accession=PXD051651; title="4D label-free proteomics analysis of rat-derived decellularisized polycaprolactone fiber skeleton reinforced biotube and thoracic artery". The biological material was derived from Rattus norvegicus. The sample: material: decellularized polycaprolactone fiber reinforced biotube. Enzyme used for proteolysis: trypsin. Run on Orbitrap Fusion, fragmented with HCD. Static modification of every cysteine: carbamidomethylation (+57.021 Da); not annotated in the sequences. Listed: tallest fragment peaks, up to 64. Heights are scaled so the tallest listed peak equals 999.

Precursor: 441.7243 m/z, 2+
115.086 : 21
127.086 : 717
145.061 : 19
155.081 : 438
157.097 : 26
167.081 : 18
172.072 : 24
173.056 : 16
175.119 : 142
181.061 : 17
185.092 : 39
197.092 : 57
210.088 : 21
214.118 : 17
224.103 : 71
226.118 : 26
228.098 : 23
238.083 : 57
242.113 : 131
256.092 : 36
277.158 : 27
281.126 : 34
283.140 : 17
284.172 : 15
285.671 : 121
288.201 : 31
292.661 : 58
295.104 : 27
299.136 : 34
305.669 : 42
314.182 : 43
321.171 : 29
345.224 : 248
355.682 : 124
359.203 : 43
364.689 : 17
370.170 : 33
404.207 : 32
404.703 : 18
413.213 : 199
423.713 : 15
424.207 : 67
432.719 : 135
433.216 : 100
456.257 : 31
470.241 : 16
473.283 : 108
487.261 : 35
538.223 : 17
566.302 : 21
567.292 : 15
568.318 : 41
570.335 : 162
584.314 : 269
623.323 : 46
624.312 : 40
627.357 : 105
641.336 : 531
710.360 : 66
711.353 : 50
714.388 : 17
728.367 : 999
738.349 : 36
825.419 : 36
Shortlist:
1) SPGGE(-h2o)QGLR: probable
Modified residues: dehydration on E5; Molecular formula: C36H59N13O13; Calculated mass: 881.4355 Da; Mass error: -1.7 ppm; Intensity explained: 36%; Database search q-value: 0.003; Precursor neutral mass: 881.434 Da
Marked peaks: a2 (157.097); b2-H2O (167.081); y1 (175.119); b2 (185.092); a3 (214.118); b3-H2O (224.103); b3 (242.113); b4-H2O (281.126); y2 (288.201); y5++ (292.661); b4 (299.136); y6++ (321.171); y3 (345.224); precursor-H2O++ (432.719); precursor-NH3++ (433.216); y4-NH3 (456.257); y4 (473.283); b6 (538.223); y5-H2O (566.302); y5-NH3 (567.292); y5 (584.314); y6-H2O (623.323); y6-NH3 (624.312); y6 (641.336)